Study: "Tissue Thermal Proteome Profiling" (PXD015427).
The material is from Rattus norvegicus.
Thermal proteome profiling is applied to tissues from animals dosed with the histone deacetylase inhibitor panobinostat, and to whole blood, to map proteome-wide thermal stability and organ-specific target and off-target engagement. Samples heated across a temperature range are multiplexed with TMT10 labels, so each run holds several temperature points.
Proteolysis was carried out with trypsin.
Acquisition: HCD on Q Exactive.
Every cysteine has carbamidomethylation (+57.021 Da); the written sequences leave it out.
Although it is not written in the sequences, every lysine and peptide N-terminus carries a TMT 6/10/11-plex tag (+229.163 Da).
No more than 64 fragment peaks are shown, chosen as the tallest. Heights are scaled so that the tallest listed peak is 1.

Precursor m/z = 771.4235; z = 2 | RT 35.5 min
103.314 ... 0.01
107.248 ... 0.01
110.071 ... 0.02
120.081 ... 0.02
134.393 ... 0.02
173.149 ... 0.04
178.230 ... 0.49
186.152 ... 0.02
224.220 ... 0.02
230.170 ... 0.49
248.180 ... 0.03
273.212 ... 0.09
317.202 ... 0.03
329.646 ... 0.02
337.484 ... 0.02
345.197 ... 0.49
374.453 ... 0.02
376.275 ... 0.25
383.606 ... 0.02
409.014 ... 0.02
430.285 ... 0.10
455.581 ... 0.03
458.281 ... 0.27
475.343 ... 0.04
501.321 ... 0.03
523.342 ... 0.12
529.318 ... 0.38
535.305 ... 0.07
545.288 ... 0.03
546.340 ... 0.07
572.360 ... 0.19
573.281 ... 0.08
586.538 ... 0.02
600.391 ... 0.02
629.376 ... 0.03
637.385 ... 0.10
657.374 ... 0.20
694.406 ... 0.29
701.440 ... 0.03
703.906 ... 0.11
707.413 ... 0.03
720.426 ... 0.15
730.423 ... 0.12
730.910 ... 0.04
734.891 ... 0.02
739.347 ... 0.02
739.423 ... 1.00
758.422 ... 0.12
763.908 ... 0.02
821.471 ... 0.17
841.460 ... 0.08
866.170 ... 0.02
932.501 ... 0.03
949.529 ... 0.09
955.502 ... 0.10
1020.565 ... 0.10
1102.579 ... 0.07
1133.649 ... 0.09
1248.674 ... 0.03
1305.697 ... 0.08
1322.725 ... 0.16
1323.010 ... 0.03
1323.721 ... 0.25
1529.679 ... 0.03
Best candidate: DLAQTM(+15.99)NFK - 99%
Modifications: oxidation on M6; Calculated mass: 1540.8325 Da; Matched intensity: 63%; Organism: Rattus norvegicus; Measured neutral mass: 1540.832 Da
Peak identities:
103.314 ... 0.01 none
107.248 ... 0.01 none
110.071 ... 0.02 none
120.081 ... 0.02 Imm-F
134.393 ... 0.02 none
173.149 ... 0.04 none
178.230 ... 0.49 none
186.152 ... 0.02 none
224.220 ... 0.02 none
230.170 ... 0.49 intact tag
248.180 ... 0.03 none
273.212 ... 0.09 none
317.202 ... 0.03 a1
329.646 ... 0.02 none
337.484 ... 0.02 none
345.197 ... 0.49 b1
374.453 ... 0.02 none
376.275 ... 0.25 y1
383.606 ... 0.02 none
409.014 ... 0.02 none
430.285 ... 0.10 a2
455.581 ... 0.03 none
458.281 ... 0.27 b2
475.343 ... 0.04 none
501.321 ... 0.03 a3
523.342 ... 0.12 y2
529.318 ... 0.38 b3
535.305 ... 0.07 none
545.288 ... 0.03 none
546.340 ... 0.07 none
572.360 ... 0.19 none
573.281 ... 0.08 none
586.538 ... 0.02 none
600.391 ... 0.02 none
629.376 ... 0.03 a4
637.385 ... 0.10 y3
657.374 ... 0.20 b4
694.406 ... 0.29 none
701.440 ... 0.03 none
703.906 ... 0.11 none
707.413 ... 0.03 none
720.426 ... 0.15 y4-CH4SO
730.423 ... 0.12 a5
730.910 ... 0.04 none
734.891 ... 0.02 none
739.347 ... 0.02 none
739.423 ... 1.00 parent-CH4SO^2
758.422 ... 0.12 b5
763.908 ... 0.02 none
821.471 ... 0.17 y5-CH4SO
841.460 ... 0.08 b6-CH4SO
866.170 ... 0.02 none
932.501 ... 0.03 none
949.529 ... 0.09 y6-CH4SO
955.502 ... 0.10 b7-CH4SO
1020.565 ... 0.10 y7-CH4SO
1102.579 ... 0.07 none
1133.649 ... 0.09 y8-CH4SO
1248.674 ... 0.03 none
1305.697 ... 0.08 none
1322.725 ... 0.16 none
1323.010 ... 0.03 none
1323.721 ... 0.25 none
1529.679 ... 0.03 none